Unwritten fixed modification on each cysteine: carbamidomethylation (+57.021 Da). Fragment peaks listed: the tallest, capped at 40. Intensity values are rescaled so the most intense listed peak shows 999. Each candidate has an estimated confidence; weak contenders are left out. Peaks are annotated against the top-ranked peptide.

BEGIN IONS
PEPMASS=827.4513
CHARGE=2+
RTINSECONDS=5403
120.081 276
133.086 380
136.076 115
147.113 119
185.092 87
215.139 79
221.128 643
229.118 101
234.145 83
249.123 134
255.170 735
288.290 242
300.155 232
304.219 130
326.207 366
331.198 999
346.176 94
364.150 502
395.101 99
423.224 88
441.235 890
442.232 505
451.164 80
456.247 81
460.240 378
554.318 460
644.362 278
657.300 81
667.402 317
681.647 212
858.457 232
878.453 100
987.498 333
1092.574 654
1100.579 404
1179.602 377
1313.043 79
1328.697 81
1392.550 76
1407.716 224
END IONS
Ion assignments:
y1	147.113
y2	234.145
y3	331.198
y4	460.240
y6	644.362
y8	858.457
y9	987.498
y10	1100.579
y12	1328.697
b2	255.170
b3	326.207
b4	441.235
b5	554.318
b6	667.402
y4-H2O	442.232
b4-H2O	423.224
int(PS)	185.092
int(DL)	229.118
int(LAD)	300.155
Best candidate: [Formyl]-ILADLLEDVAIEPSK, probable
Modified residues: formylation on the N-terminus
Calculated mass: 1652.8873 Da
Precursor mass error: +0.5 ppm
Explained intensity: 59%
Order not fixed by the main ion series: I1-L2, D8-V9, A10-I11

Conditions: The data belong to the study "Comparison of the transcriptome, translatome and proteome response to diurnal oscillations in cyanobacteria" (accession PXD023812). Sample organism: Synechocystis sp. PCC 6803 substr. GT-I. Conditions of this sample: strain: PCC 6803 substrain GT-I; material: cells; medium: BG-11; setting: turbidostat photobioreactor, artificial day-night light regime, 7% CO2. The proteins were cleaved with trypsin. Instrument = Q Exactive HF; fragmentation = HCD.